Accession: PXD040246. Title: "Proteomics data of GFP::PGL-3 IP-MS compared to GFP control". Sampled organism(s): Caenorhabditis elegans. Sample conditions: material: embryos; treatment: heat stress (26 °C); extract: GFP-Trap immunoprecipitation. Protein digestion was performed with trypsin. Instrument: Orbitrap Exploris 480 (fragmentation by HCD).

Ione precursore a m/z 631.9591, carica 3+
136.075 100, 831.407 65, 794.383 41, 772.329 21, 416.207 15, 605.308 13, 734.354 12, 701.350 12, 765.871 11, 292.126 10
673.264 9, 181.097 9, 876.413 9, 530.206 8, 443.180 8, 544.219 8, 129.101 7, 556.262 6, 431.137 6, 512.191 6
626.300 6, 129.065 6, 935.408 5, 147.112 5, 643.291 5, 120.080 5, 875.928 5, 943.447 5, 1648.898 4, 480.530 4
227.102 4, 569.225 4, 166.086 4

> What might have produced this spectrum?
VN(deam)GEEIEYQPESEIEK
How sure: 0.95

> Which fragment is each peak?
136.075	imm. Y
831.407	y7
772.329	b7
416.207	y7++
605.308	y5
734.354	y6
292.126	internal YQ
530.206	b5
129.101	y1-H2O
556.262	internal PESEI
431.137	internal N(deam)GEE
512.191	b5-H2O
147.112	y1
643.291	b6
227.102	internal PE

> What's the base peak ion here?
Peak at m/z 136.075, assigned imm. Y: the immonium ion of tyrosine.